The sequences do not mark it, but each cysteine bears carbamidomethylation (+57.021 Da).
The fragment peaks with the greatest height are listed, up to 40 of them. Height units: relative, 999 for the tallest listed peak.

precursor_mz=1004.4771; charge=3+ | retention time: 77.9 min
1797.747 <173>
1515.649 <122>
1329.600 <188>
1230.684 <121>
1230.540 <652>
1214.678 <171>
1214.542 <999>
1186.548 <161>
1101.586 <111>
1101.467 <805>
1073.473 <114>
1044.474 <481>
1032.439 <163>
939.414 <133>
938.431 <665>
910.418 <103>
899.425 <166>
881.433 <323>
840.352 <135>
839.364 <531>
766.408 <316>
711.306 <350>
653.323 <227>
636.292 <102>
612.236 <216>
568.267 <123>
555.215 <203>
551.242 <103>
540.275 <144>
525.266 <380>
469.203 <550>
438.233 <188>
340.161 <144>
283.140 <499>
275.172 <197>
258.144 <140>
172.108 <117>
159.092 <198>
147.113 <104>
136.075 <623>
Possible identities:
1. SDSGAHGVQVYLPGQGEVWYDIQSYQK (confidence 99%)
Mods: none; Formula: C135H195N35O44; Monoisotopic mass: 3010.4097 Da; Error: -0.1 ppm; Species: Homo sapiens; Neutral mass: 3010.409 Da; Residues whose order the peaks leave open: S1-H6, Y11-L12, P13-Y20
Peak identities:
1797.747 <173> unknown
1515.649 <122> unknown
1329.600 <188> unknown
1230.684 <121> unknown
1230.540 <652> unknown
1214.678 <171> unknown
1214.542 <999> unknown
1186.548 <161> unknown
1101.586 <111> unknown
1101.467 <805> unknown
1073.473 <114> unknown
1044.474 <481> unknown
1032.439 <163> unknown
939.414 <133> unknown
938.431 <665> b10
910.418 <103> unknown
899.425 <166> y15 2+
881.433 <323> y7
840.352 <135> unknown
839.364 <531> b9
766.408 <316> y6
711.306 <350> b8
653.323 <227> y5
636.292 <102> y5-NH3
612.236 <216> b7
568.267 <123> unknown
555.215 <203> b6
551.242 <103> unknown
540.275 <144> unknown
525.266 <380> y4
469.203 <550> internal PGQGE
438.233 <188> y3
340.161 <144> internal PGQG
283.140 <499> internal PGQ
275.172 <197> y2
258.144 <140> y2-NH3
172.108 <117> unknown
159.092 <198> Imm-W
147.113 <104> y1
136.075 <623> Imm-Y

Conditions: The biological source of the sample is Homo sapiens. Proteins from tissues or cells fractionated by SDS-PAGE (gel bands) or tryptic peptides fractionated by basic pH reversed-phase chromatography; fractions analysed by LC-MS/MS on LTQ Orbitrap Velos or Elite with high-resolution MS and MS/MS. The sample: clinical group: histologically normal; time: adult; material: CD8+ T cells; extract: basic reversed-phase peptide fractionation; method: basic reversed-phase fractionation, LTQ Orbitrap Elite; fraction: 19. Spectra were acquired by HCD fragmentation.